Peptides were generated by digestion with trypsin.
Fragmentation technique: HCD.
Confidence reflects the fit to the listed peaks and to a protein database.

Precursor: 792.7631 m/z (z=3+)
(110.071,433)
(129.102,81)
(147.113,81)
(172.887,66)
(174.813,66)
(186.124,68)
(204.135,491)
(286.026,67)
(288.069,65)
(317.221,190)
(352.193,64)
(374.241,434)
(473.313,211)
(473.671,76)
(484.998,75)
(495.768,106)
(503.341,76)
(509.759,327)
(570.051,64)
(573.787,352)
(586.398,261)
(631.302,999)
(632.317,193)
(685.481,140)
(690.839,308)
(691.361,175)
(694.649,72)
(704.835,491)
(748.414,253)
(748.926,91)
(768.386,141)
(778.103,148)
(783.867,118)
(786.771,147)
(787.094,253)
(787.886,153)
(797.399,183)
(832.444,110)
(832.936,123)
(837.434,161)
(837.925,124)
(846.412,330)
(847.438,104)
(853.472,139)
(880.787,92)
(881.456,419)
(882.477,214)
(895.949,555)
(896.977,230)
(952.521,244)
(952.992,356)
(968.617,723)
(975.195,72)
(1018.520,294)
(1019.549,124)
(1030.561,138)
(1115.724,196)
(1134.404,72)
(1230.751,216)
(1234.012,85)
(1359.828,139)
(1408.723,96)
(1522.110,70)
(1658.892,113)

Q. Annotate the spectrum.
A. 110.071 immonium H | 129.102 y1-H2O | 147.113 y1 | 186.124 y2-H2O | 204.135 y2 | 317.221 y3 | 374.241 y4 | 473.313 y5 | 509.759 b8²⁺ | 573.787 b9²⁺ | 586.398 y6 | 631.302 b10²⁺ | 704.835 b11²⁺ | 748.414 y14²⁺ | 786.771 parent-H2O³⁺ | 787.094 parent-NH3³⁺ | 787.886 b13-H2O²⁺ | 846.412 b14²⁺ | 881.456 b7 | 895.949 b15²⁺ | 968.617 y10 | 1018.520 b8 | 1030.561 y19-NH3²⁺

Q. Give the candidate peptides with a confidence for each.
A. [Acetyl]-TRTFYGLHQDFPSVVLVGLGK
Confidence: 99%

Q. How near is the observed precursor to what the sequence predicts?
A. Compared with the calculated m/z (792.7619), the error amounts to +1.6 ppm.

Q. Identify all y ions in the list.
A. y1, y2, y3, y4, y5, y6, y10 and y14.